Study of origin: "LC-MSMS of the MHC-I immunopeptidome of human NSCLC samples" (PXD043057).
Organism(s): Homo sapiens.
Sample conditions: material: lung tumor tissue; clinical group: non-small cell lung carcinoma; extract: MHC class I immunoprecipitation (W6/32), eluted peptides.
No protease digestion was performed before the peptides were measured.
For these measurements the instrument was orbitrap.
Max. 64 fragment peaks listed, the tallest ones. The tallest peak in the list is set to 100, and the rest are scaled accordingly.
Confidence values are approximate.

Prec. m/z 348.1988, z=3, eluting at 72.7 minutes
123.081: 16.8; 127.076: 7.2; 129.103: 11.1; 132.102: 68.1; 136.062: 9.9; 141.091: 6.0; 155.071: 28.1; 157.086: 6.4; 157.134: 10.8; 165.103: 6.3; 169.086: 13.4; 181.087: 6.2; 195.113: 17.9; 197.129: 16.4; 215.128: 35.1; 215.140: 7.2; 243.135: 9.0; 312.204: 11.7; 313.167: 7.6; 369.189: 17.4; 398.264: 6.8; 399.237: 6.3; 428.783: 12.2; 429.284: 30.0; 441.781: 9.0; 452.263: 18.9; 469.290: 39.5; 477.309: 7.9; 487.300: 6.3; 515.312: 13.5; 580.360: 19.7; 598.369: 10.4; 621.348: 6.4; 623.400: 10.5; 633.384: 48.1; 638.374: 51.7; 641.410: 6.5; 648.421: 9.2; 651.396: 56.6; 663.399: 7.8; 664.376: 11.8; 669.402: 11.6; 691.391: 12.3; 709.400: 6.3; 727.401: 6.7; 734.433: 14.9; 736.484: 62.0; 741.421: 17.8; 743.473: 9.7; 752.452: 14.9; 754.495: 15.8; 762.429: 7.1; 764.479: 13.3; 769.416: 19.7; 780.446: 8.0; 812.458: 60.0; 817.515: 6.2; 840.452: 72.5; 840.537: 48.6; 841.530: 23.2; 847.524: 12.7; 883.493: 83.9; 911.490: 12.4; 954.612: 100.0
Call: RPDLRMAAI, probability 95%
Modifications: none
Molecular formula: C44H79N15O12S
Explained intensity: 31%
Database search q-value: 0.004
Protein match: Large ribosomal subunit protein eL28 (RPL28, P46779)
Taxon: Homo sapiens
Order taken from the database: R1-D3, L4-R5
Explained peaks: 132.102 (y1) | 369.189 (b3) | 638.374 (b5) | 769.416 (b6) | 840.452 (b7) | 911.490 (b8) | 621.348 (b5-NH3) | 741.421 (a6) | 812.458 (a7) | 883.493 (a8)